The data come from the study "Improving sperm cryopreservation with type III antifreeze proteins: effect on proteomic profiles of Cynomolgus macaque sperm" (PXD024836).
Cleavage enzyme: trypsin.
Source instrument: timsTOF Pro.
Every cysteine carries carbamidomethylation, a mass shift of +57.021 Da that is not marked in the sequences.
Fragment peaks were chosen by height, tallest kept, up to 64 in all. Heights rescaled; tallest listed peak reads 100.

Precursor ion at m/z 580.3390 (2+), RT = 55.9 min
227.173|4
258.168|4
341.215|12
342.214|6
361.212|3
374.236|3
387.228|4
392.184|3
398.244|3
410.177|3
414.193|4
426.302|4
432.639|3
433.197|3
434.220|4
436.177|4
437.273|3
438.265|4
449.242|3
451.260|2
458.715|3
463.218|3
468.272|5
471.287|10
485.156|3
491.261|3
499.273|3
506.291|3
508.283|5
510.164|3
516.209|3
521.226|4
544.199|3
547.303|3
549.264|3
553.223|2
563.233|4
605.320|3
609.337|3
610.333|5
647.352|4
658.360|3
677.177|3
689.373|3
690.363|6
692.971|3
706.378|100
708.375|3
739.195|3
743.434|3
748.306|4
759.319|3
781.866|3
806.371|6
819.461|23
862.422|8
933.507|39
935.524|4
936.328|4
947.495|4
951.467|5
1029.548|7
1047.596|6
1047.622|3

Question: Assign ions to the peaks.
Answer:
ion	m/z
b2	227.173
b3	341.215
y3	361.212
b4-NH3	437.273
int(LNLP)	438.265
y4-NH3	491.261
y4	508.283
y6	706.378
y7	819.461
y8	933.507

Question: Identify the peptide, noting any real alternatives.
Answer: ILNLPTFSVR
Estimated confidence: very strong, 99%

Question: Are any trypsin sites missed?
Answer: Count: 0.

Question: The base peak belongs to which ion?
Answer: What appears at m/z 706.378 is y6, namely the last 6 residues (PTFSVR), charge 1+.

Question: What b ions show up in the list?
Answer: b2 and b3.